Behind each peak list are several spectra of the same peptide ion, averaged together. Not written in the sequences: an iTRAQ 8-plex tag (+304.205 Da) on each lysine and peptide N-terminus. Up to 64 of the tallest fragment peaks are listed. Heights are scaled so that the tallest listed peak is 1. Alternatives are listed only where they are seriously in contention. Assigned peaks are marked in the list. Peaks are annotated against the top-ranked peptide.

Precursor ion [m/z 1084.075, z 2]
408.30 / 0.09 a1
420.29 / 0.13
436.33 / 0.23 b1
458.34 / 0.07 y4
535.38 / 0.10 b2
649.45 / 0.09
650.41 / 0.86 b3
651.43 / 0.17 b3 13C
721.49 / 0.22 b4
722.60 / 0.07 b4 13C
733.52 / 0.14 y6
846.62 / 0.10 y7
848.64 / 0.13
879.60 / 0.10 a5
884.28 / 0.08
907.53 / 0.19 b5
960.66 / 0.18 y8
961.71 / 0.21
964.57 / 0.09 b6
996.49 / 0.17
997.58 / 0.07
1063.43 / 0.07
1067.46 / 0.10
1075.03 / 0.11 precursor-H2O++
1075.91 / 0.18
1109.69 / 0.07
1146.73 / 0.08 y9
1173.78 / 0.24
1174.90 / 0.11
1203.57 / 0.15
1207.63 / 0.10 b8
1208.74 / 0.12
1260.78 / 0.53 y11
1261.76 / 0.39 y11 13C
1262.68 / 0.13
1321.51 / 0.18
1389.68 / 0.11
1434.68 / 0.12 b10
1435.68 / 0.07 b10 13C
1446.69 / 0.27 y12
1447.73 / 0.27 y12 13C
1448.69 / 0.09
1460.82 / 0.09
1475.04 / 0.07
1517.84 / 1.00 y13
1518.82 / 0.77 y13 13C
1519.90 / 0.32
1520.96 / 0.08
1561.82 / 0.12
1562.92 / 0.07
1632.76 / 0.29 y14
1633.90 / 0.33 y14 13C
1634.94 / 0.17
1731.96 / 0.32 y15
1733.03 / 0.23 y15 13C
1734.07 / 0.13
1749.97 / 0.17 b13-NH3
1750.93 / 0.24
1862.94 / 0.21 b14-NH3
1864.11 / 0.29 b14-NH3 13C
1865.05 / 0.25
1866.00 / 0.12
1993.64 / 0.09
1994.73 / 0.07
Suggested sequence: MVDAWGGWNLFQGLLR - 99%
Modified residues: only the fixed ones
Formula: C94[13C]7H151N26[15N]O24S
Monoisotopic mass: 2166.1351 Da
Matched intensity: 66%

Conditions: This one is from Arabidopsis thaliana. Fragment ions were generated by CID. MS2 resolution: low (0.5 m/z tolerance).